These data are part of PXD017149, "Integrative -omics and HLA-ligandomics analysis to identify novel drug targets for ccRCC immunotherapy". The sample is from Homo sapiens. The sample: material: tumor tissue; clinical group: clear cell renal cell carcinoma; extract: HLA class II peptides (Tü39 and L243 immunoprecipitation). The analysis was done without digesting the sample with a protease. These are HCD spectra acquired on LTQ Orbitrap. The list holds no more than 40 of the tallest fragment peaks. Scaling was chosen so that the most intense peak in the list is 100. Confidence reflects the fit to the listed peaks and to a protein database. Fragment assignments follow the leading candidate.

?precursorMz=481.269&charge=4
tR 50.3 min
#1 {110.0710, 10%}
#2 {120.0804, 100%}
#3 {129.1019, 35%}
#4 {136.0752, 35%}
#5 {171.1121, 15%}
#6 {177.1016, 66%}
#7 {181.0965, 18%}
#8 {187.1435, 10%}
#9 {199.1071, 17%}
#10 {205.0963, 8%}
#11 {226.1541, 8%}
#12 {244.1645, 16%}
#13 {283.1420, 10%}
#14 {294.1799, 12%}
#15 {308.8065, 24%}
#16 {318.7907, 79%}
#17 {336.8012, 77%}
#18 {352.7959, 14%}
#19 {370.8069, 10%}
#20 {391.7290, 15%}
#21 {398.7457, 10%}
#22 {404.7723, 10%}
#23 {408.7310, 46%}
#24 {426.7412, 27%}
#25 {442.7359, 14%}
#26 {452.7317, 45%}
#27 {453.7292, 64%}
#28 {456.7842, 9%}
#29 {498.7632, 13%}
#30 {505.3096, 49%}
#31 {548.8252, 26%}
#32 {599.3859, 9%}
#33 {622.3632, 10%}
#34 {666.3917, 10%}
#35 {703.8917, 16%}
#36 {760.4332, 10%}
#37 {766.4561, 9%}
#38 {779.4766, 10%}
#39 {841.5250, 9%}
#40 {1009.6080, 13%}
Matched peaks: y(2) at 244.1645, y(5) at 599.3859, y(7) at 841.5250, y(8)++ at 456.7842, y(9) at 1009.6080, y(9)++ at 505.3096, y(10)++ at 548.8252, y(11)++ at 622.3632, y(12)++ at 703.8917, y(13)++ at 760.4332, b(2) at 205.0963, y(1)-H2O at 129.1019, y(2)-H2O at 226.1541, a(2) at 177.1016, int. PAN at 283.1420, F immonium at 120.0804, Y immonium at 136.0752
Putative IDs:
1) GFPTIYFSPANKKLNPK (99%)
Matched intensity: 43%; Cleavages seen: 10 of 16; Taxon: Homo sapiens; Observed mass: 1921.047 Da; Stretches of unproven order: G1-F2, P3-T4, N11-K12, K13-N15, P16-K17